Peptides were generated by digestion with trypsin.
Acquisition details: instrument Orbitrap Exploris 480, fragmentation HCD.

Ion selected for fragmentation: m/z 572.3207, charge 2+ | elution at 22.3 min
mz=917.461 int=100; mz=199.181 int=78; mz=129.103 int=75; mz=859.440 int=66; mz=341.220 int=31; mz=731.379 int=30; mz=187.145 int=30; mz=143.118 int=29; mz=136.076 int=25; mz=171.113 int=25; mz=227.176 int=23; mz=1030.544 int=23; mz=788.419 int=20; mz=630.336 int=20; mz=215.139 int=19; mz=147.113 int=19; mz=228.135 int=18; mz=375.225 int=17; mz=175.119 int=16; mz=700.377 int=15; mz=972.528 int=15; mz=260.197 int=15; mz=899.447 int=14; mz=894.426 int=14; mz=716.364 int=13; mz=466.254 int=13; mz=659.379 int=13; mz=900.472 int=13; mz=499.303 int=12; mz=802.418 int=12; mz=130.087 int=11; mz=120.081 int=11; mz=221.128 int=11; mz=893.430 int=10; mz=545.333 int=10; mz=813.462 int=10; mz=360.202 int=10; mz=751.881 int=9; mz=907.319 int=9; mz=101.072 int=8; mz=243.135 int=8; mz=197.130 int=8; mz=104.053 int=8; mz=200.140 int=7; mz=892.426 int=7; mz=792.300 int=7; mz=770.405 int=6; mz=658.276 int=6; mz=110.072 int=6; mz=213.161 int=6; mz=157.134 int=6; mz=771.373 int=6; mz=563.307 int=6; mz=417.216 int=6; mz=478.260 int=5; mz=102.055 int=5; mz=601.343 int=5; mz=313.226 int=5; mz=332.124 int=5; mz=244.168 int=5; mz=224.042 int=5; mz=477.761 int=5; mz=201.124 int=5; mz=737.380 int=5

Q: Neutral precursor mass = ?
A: The neutral mass is 1142.627 Da, from (m/z − 1.00728) × 2.

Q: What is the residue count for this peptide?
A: Residue count: 10.

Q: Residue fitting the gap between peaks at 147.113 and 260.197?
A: They sit 113.084 apart, and that matches leucine or isoleucine (L/I) (residue mass 113.084).

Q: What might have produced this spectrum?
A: IIEENGIDLK (confident)

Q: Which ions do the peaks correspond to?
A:
102.055	E immonium
129.103	y1-H2O
130.087	y1-NH3
147.113	y1
199.181	a2
227.176	b2
260.197	y2
375.225	y3
545.333	y5
659.379	y6
770.405	y7-H2O
788.419	y7
899.447	y8-H2O
917.461	y8
1030.544	y9

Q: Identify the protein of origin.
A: Uncharacterized protein (MMP0113, Q6M105, Methanococcus maripaludis), residues 21 to 30.

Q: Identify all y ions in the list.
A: y1, y2, y3, y5, y6, y7, y8 and y9.

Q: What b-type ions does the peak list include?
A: b2.

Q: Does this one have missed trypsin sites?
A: Zero missed sites.